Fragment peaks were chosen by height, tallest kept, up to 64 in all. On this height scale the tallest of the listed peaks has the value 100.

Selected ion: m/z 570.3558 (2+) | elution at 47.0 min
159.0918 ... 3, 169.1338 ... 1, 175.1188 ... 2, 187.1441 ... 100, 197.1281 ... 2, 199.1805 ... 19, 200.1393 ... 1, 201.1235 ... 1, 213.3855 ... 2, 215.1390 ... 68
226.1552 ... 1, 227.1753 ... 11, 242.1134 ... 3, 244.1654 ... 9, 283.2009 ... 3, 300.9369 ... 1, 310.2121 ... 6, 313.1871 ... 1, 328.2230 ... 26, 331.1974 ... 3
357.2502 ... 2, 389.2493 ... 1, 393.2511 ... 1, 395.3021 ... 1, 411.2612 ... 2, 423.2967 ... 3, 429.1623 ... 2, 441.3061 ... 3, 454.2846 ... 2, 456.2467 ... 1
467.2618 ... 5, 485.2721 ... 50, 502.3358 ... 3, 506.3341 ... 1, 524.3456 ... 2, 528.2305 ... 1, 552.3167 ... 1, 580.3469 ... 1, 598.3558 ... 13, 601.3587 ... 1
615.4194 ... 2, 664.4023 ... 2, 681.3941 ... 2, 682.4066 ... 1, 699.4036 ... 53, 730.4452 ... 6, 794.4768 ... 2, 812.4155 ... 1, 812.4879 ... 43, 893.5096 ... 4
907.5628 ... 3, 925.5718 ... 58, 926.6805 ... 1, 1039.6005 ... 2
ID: TIIITLPGSPK
Match confidence: confident
Mods: none
Molecular formula: C53H94N12O15
Precursor error: +0.8 ppm
Cleavages seen: 7 of 10
Residues the ladder does not order: T1-I2, P7-G8, P10-K11
Peaks accounted for: 187.14 [a2] | 197.13 [b2-H2O] | 199.18 [internal-II-CO] | 215.14 [b2] | 226.16 [y2-H2O] | 227.18 [internal-II] | 242.11 [internal-PGS] | 244.17 [y2] | 310.21 [b3-H2O] | 313.19 [y3-H2O] | 328.22 [b3] | 331.20 [y3] | 423.30 [b4-H2O] | 441.31 [b4] | 454.28 [y9-H2O++] | 467.26 [y5-H2O] | 485.27 [y5] | 524.35 [b5-H2O] | 580.35 [y6-H2O] | 598.36 [y6] | 681.39 [y7-H2O] | 699.40 [y7] | 794.48 [y8-H2O] | 812.49 [y8] | 907.56 [y9-H2O] | 925.57 [y9]

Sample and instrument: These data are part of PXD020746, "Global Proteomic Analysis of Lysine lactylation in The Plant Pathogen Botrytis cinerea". The sample: organism: Botrytis cinerea; strain: B05.10; material: mycelium; genotype: wild type; medium: YEPD; extract: anti-lactyllysine enriched tryptic peptides. Cleaved with trypsin. Tandem mass spectra were obtained on Q Exactive HF by means of HCD fragmentation.